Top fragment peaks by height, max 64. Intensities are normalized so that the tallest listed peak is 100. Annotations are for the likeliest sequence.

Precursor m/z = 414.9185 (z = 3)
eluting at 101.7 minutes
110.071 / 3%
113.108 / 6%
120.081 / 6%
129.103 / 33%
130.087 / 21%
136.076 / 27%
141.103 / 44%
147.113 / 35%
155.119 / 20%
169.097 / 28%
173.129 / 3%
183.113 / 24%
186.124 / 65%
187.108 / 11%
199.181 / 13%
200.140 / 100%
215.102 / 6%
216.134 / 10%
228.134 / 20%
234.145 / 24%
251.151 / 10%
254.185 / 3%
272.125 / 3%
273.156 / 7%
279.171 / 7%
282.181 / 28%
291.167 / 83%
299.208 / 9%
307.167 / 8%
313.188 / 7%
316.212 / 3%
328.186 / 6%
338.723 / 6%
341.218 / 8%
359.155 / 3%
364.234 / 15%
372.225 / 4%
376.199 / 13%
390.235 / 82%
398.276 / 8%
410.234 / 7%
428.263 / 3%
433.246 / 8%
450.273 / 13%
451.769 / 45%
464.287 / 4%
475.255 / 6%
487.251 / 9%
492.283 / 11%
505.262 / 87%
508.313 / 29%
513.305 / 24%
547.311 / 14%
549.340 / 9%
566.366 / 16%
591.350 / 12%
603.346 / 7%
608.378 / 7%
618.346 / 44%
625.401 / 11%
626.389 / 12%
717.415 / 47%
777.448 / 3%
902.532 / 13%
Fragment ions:
147.113  y1
234.145  y2
291.167  y3
390.235  y4
505.262  y5
618.346  y6
717.415  y7
902.532  y8
451.769  y8++
508.313  y9++
228.134  b2
341.218  b3
625.401  b5
129.103  y1-H2O
130.087  y1-NH3
216.134  y2-H2O
273.156  y3-H2O
372.225  y4-H2O
187.108  y4-NH3++
487.251  y5-H2O
608.378  b5-NH3
200.140  a2
215.102  internal DV
272.125  internal DVG
299.208  internal IK[+57.0215]
328.186  internal VID
359.155  internal DVGS
398.276  internal IK[+57.0215]V
513.305  internal K[+57.0215]VID
Interpretation: NLIK[+57.0215]VIDVGSK [0.90]
Modifications: carbamidomethylation on K4 | Elemental formula: C55H99N15O17 | Mass error: -0.5 ppm | Explained intensity: 63% | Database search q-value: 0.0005 | Observed mass: 1241.734 Da

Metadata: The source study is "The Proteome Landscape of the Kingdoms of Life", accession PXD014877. Experimental condition: organism: Gallus gallus; fraction: high-pH fraction 7. Enzymatic digestion was performed using trypsin. Recorded with HCD fragmentation (instrument: Q Exactive).